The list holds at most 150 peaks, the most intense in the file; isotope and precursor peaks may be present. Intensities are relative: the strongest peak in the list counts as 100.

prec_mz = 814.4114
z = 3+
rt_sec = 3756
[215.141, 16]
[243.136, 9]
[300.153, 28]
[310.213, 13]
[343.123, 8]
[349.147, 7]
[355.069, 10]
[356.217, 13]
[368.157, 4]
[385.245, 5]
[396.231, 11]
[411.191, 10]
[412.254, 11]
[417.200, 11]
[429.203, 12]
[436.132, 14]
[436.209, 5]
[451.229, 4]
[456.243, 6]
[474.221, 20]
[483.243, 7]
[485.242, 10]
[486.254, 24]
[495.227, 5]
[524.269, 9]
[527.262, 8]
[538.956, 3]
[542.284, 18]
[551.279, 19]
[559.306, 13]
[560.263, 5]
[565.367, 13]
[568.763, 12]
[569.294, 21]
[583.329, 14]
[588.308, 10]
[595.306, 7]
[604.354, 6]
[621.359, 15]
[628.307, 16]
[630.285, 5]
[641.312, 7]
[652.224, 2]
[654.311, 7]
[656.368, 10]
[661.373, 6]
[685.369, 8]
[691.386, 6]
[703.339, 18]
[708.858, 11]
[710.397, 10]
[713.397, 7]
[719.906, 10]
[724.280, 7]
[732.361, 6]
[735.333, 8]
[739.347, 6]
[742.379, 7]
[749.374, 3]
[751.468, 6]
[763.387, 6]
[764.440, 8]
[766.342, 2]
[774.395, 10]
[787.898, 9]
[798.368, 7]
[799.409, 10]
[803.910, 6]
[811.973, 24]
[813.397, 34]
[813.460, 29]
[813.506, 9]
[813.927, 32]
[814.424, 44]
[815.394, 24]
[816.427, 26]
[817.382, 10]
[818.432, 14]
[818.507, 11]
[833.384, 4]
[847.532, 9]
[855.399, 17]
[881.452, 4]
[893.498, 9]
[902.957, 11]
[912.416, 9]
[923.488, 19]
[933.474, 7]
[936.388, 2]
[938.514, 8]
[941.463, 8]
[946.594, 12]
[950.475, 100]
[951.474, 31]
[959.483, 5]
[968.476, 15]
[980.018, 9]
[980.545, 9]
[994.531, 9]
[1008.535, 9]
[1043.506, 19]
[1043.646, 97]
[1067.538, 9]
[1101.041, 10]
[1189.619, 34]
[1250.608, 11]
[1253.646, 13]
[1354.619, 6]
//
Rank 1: ELLGEPDLASYSVVIVDEAHER
Confidence: highly likely, 90%
Modified residues: none; Molecular formula: C107H169N27O38; Bonds covered: 10 of 21; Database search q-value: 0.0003; Stretches of unproven order: E1-L2, G4-E5, P6-L8, A9-S10, S12-V13, V16-D17, E18-R22
Peak assignments:
a2	215.141
b2	243.136
int LGE	300.153
b3	356.217
y4-NH3	495.227
b5-H2O	524.269
b5	542.284
y5	641.312
y12++	708.858
y14++	787.898
y7	855.399
y17-H2O++	941.463
y17++	950.475
y8	968.476
y19++	1043.506
y9	1067.538
y11	1253.646

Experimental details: The biological material was derived from Arabidopsis thaliana. The proteins were cleaved with trypsin. Measurements were performed with maXis as the instrument.